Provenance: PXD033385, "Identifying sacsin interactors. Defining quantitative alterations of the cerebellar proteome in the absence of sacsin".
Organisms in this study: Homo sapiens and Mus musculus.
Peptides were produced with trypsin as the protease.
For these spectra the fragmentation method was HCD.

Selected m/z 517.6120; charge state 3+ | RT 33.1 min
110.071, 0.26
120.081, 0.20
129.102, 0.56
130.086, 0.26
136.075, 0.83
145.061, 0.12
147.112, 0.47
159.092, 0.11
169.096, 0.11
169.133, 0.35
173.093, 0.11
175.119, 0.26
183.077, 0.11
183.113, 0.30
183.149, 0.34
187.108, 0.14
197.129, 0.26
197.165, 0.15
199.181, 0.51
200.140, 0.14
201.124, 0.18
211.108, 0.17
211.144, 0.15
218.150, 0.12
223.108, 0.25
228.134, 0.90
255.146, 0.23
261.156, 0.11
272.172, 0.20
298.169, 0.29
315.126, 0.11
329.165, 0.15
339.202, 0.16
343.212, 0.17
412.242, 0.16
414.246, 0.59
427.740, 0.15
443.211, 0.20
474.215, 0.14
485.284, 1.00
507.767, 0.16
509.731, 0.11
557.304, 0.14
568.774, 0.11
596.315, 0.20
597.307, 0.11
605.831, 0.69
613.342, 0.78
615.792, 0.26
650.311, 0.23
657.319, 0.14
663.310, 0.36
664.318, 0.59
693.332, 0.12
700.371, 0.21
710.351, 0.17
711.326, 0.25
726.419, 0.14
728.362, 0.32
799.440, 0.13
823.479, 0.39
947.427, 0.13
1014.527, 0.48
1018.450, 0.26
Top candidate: VSVQNEAPLQAAAPR
Confidence: 99%
PTMs: none
Molecular formula: C66H111N21O22
Mass error: -4.6 ppm
Matched intensity: 31%
Bond coverage: 10 of 14
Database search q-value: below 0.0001
Organism: Mus musculus
Measured neutral mass: 1549.814 Da
Stretches of unproven order: V1-S2, V3-E6
Annotation: y1 175.119 | y2 272.172 | y3 343.212 | y4 414.246 | y5 485.284 | y6 613.342 | y7 726.419 | y8 823.479 | y8++ 412.242 | b2 187.108 | b6 657.319 | b7 728.362 | y2-NH3 255.146 | y6-NH3 596.315 | b2-H2O 169.096 | b7-H2O 710.351 | b7-NH3 711.326 | internal PLQ 339.202